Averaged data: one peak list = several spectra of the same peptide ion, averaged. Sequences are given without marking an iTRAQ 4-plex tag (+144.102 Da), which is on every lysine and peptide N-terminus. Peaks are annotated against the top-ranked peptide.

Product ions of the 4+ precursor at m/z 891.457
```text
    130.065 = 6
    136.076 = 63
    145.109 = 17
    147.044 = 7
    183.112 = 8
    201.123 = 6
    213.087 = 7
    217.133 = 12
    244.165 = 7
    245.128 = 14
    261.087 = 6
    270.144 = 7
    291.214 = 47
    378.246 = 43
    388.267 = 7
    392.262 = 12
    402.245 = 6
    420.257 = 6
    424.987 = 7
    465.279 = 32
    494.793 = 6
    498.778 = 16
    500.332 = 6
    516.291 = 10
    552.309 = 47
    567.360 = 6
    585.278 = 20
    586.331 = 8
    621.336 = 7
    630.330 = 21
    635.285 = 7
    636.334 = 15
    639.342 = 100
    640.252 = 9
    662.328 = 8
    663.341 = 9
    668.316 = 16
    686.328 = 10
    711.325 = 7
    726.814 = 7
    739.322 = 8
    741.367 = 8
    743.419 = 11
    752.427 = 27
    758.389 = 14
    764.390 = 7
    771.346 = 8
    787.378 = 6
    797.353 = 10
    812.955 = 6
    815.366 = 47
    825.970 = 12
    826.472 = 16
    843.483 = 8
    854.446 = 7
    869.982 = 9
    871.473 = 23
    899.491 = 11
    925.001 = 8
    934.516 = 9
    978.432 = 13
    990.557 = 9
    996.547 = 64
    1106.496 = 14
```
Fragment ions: 639.34 is y5+, 996.55 is y8+, 136.08 is Imm-Y, 552.31 is y4+, 291.21 is y1+, 815.37 is b5+, 378.25 is y2+, 465.28 is y3+, 752.43 is y6+, 630.33 is internal NENK, 585.28 is b3+, 145.11 is whole tag, 668.32 is b4-H2O+, 498.78 is y8++, 1106.50 is b7+, 245.13 is internal PF, 978.43 is b6+, 217.13 is internal PF-CO, 899.49 is y7+, 516.29 is internal ENK, 797.35 is b5-H2O+, 686.33 is b4+, 869.98 is y13++, 990.56 is y15++, 925.00 is y14-H2O++, 183.11 is internal SL-H2O, 621.34 is y5-H2O+, 201.12 is internal SL, 787.38 is a5+, 500.33 is internal NKI, 812.96 is y12++
Best match: YYNTEYQYNSLLQNENKIPFISSSSK
Estimated confidence: 0.99
Alternative assignments: none close
Mods: only the fixed ones | Monoisotopic mass: 3561.7993 Da | Intensity explained: 71% | Order taken from the database: Y1-N3, Y8-L11, L12-Q13, E15-I18

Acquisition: Organism of origin: Plasmodium falciparum. The fragmentation method was HCD.